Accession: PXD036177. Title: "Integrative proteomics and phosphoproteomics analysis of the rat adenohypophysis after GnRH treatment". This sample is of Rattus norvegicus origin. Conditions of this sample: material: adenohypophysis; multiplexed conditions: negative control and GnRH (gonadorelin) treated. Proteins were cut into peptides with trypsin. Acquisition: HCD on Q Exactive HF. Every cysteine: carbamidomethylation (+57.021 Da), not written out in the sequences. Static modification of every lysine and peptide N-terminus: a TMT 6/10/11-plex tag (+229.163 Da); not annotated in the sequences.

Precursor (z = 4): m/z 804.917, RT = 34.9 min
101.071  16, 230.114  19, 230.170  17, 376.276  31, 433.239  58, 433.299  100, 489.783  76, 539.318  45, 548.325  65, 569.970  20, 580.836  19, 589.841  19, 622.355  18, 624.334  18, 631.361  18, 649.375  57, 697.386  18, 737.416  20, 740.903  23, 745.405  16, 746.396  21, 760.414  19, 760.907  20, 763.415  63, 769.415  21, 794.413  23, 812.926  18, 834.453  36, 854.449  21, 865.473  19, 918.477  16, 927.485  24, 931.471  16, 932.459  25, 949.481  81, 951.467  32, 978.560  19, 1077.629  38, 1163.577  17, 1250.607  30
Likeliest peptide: QEHLQLVTTNSGSTQLSDVDANTDGK (99%)
Modified residues: only the fixed ones; Chemical formula: C128[13C]8H224N36[15N]2O51; Explained intensity: 93%; Cleavages seen: 20 of 25; Source protein: TP53-binding protein 1 (Tp53bp1, F1M842); Protein positions: 195-220; Observed mass: 3215.639 Da; Order not shown by the fragments: Q1-H3, T9-N10, T14-Q15, D18-V19
Labelled peaks:
101.071  16 = imm(Q), 230.114  19 = internal-TQ, 230.170  17 = intact tag, 376.276  31 = y1, 433.239  58 = b5(2+), 433.299  100 = y2, 489.783  76 = b6(2+), 539.318  45 = b7(2+), 548.325  65 = y3, 569.970  20 = unknown, 580.836  19 = b8-H2O(2+), 589.841  19 = b8(2+), 622.355  18 = unknown, 624.334  18 = b3, 631.361  18 = y4-H2O, 649.375  57 = y4, 697.386  18 = b10(2+), 737.416  20 = b4, 740.903  23 = b11(2+), 745.405  16 = y5-H2O, 746.396  21 = y5-NH3, 760.414  19 = b12-H2O(2+), 760.907  20 = b12-NH3(2+), 763.415  63 = y5, 769.415  21 = b12(2+), 794.413  23 = unknown, 812.926  18 = b13(2+), 834.453  36 = y6, 854.449  21 = b14-H2O(2+), 865.473  19 = b5, 918.477  16 = b15-H2O(2+), 927.485  24 = b15(2+), 931.471  16 = y7-H2O, 932.459  25 = y7-NH3, 949.481  81 = y7, 951.467  32 = unknown, 978.560  19 = b6, 1077.629  38 = b7, 1163.577  17 = y9, 1250.607  30 = y10